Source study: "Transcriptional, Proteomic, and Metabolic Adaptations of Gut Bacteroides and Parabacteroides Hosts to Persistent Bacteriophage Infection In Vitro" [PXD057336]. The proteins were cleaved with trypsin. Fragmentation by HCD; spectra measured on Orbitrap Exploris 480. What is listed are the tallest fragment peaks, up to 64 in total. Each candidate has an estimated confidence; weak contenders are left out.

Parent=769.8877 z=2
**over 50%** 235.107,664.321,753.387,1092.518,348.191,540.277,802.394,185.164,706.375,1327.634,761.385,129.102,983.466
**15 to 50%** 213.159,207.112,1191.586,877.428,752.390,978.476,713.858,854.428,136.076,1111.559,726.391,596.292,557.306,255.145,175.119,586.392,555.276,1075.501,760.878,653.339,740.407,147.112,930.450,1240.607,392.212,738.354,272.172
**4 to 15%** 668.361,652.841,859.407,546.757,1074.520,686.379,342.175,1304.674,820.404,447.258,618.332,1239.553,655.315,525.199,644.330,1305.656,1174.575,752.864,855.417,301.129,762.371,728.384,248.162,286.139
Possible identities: {"AYLVNTGW[Oxidation]NGSGKR": "90%"}
Monoisotopic mass: 1537.7637 Da; Precursor mass error: -1.9 ppm; Intensity explained: 43%; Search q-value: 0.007; Measured neutral mass: 1537.761 Da
Peak annotations:
immonium Y: 136.076
y_1: 175.119
internal LV-CO: 185.164
a_2: 207.112
internal LV: 213.159
b_2: 235.107
b_3: 348.191
b_4: 447.258
y_10²⁺: 546.757
y_11²⁺: 596.292
y_6: 618.332
y_12²⁺: 652.841
y_12²⁺ iso1: 653.339
parent-H2O²⁺: 760.878
y_7-H2O: 802.394
y_7: 820.404
y_8-H2O: 859.407
y_8: 877.428
y_9: 978.476
b_10: 1092.518
y_11: 1191.586
y_12: 1304.674